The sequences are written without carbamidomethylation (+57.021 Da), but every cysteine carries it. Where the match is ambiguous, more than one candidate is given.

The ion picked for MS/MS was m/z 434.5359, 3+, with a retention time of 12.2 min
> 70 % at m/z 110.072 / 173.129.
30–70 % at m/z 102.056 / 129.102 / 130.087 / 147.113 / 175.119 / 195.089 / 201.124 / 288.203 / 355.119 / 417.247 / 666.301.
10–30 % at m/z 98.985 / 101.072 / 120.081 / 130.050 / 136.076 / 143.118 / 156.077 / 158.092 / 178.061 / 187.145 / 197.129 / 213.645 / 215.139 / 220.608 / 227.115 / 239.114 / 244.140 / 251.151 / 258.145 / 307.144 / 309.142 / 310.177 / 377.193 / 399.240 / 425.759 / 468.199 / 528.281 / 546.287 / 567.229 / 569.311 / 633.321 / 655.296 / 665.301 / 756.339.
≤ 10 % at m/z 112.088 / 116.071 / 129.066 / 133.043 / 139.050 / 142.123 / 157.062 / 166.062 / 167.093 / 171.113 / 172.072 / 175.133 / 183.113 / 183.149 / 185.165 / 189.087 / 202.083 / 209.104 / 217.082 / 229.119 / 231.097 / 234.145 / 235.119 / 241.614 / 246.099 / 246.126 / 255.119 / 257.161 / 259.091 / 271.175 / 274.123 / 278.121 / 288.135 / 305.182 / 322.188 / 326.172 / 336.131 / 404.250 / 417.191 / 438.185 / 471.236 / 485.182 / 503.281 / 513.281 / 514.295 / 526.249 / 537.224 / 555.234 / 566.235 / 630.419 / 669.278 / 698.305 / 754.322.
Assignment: GHCLSNSEEIR, probability 0.99
Modified residues: only the fixed ones
Mass error: +2.2 ppm
Matched intensity: 36%
Bond coverage: 9 of 10
What each peak is: 102.056 [immonium E] | 110.072 [immonium H] | 112.088 [immonium R-NH3] | 133.043 [immonium C(cam)] | 158.092 [y1-NH3] | 167.093 [a2] | 175.119 [y1] | 178.061 [b3^2] | 195.089 [b2] | 271.175 [y2-NH3] | 278.121 [b5^2] | 288.203 [y2] | 355.119 [b3] | 399.240 [y3-H2O] | 417.247 [y3] | 468.199 [b4] | 528.281 [y4-H2O] | 537.224 [b5-H2O] | 546.287 [y4] | 555.234 [b5] | 633.321 [y5] | 669.278 [b6]

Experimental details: The protease here was trypsin. Method used for fragmentation: HCD.